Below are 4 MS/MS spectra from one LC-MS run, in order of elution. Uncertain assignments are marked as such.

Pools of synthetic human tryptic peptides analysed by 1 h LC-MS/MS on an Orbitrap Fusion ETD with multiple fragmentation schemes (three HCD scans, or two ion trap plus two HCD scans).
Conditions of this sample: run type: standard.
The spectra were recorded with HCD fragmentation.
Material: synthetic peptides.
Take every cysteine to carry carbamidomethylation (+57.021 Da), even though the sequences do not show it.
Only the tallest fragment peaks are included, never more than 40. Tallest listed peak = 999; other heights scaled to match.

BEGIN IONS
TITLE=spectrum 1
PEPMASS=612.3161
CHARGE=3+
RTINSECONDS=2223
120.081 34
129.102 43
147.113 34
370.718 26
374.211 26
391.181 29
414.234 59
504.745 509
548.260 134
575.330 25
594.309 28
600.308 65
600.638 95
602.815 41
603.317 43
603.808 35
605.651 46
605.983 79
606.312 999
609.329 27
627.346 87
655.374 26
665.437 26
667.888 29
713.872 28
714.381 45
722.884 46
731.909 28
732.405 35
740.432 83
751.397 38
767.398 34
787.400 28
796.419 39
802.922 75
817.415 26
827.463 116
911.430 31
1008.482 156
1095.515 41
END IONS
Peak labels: 147.113 [y1 +K] | 751.397 [y6] | 911.430 [y7 +C] | 1008.482 [y8 +P] | 504.745 [y8++] | 1095.515 [y9 +S] | 548.260 [y9++] | 627.346 [b6] | 740.432 [b7 +L] | 370.718 [b7++] | 827.463 [b8 +S] | 414.234 [b8++] | 129.102 [y1-H2O] | 609.329 [b6-H2O] | 606.312 [precursor-H2O+++] | 120.081 [immonium F]
Ranked matches:
- NPKSSILSPCQELSFK (prob. 90%)
Formula: C80H131N21O26S | Monoisotopic mass: 1833.9295 Da | Precursor mass error: -1.6 ppm

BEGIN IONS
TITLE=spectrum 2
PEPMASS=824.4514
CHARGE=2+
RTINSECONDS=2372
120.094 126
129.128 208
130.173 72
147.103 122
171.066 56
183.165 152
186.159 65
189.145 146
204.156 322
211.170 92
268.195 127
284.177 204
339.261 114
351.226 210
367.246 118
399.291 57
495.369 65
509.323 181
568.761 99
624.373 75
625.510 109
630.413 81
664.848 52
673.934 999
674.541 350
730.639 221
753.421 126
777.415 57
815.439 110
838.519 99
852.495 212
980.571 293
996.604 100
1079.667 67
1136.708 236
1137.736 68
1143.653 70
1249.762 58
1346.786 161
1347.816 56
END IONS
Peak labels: 815.439 [precursor-H2O++]
Ranked matches:
- TSLPLGVKVEDSAFGK (prob. 60%)

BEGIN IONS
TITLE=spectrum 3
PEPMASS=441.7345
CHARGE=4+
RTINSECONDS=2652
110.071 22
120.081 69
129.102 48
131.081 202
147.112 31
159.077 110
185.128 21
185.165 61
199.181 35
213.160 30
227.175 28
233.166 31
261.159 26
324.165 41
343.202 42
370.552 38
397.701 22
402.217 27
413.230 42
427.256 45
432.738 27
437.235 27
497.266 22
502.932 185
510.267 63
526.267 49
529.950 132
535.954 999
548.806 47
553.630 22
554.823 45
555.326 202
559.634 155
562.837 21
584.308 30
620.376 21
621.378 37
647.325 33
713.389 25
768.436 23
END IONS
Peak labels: 510.267 [y4] | 647.325 [y5 +H] | 324.165 [y5++] | 397.701 [y6++ +F] | 526.267 [y9++ +SAV] | 502.932 [y13+++] | 535.954 [y14+++ +V] | 402.217 [y14++++] | 559.634 [y15+++ +A] | 159.077 [b2 +SA] | 713.389 [b7] | 131.081 [a2] | 437.235 [precursor-H2O++++] | 110.071 [immonium H] | 120.081 [immonium F]
Ranked matches:
- SAVERGLSAVFHTFSR (prob. 90%)
Formula: C78H122N24O23 | Monoisotopic mass: 1762.9115 Da | Precursor mass error: -1.5 ppm

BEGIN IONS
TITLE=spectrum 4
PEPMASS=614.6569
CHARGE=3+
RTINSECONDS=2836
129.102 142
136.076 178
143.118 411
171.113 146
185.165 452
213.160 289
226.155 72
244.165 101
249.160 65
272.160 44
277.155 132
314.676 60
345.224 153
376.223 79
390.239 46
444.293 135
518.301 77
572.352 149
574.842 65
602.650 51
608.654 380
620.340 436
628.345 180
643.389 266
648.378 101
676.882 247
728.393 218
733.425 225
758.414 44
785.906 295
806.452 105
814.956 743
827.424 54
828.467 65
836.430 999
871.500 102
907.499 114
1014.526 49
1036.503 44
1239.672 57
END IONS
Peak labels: 345.224 [y3 +GLR] | 444.293 [y4 +V] | 572.352 [y5 +Q] | 643.389 [y6 +A] | 806.452 [y7 +Y] | 907.499 [y8 +T] | 518.301 [y9++ +K] | 574.842 [y10++ +L] | 648.378 [y11++ +F] | 728.393 [y12++ +C] | 785.906 [y13++ +D] | 836.430 [y14++ +T] | 171.113 [b2 +GL] | 272.160 [b3 +T] | 827.424 [y14-H2O++] | 143.118 [a2] | 244.165 [a3] | 608.654 [precursor-H2O+++] | 136.076 [immonium Y]
Ranked matches:
- GLTDCFLKTYAQVGLR (prob. 99%)
Formula: C82H132N22O24S | Monoisotopic mass: 1840.9506 Da | Precursor mass error: -0.9 ppm